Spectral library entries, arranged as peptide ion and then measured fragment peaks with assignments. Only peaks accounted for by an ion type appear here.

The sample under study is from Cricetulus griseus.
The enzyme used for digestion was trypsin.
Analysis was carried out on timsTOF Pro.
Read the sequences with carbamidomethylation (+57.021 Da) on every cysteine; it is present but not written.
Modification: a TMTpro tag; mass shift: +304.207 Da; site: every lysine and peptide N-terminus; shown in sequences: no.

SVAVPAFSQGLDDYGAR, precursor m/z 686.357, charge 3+
120.0820[7974] F immonium
136.0770[5576] Y immonium
158.0940[2405] y1-NH3
175.1200[2712] y1
392.2460[1246] b1
463.3200[611] a2
466.2410[2235] y4
491.3240[4519] b2
534.3500[681] a3
562.3510[8677] b3
581.2660[2559] y5
661.4220[10000] b4
696.2890[1538] y6
758.4790[541] b5
809.3720[1092] y7
829.5120[1501] b6
866.3900[3088] y8
977.4340[1704] y9-NH3
994.4550[716] y9
1081.4950[1399] y10
1228.5530[991] y11
How sure: 99%

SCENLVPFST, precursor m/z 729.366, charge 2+
120.0800[5781] F immonium
189.0890[692] y2-H2O
392.2460[709] b1
433.2070[875] y4-H2O
451.2190[2195] y4
552.2790[1046] b2
681.3190[2837] b3
767.3690[1503] a4
795.3620[10000] b4
880.4550[2057] a5
908.4450[9780] b5
979.5190[1000] a6
1007.5190[5851] b6
How sure: 99%

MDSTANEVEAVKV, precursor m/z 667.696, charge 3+
102.0560[2303] E immonium
436.2590[2363] b1
550.3870[8504] y2
551.2770[2635] b2
620.3020[2766] b3-H2O
638.3080[4307] b3
649.4530[2851] y3
711.3660[2163] a4
720.4920[4505] y4
721.3510[3358] b4-H2O
732.4590[3379] EAVK internal
739.3640[4979] b4
810.4010[10000] b5
849.5360[3768] y5
924.4490[5951] b6
1053.4940[5803] b7
How sure: 99%

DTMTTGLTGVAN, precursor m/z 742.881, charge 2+
104.0540[811] M immonium
204.0990[1198] y2
420.2450[948] b1
521.2930[1002] b2
652.3280[3638] b3
735.3650[1685] b4-H2O
753.3770[4942] b4
893.4410[4616] b6-H2O
911.4460[10000] b6
996.5410[1513] a7
1024.5110[3885] b7
1107.5830[1493] b8-H2O
1182.6080[967] b9
How sure: 99%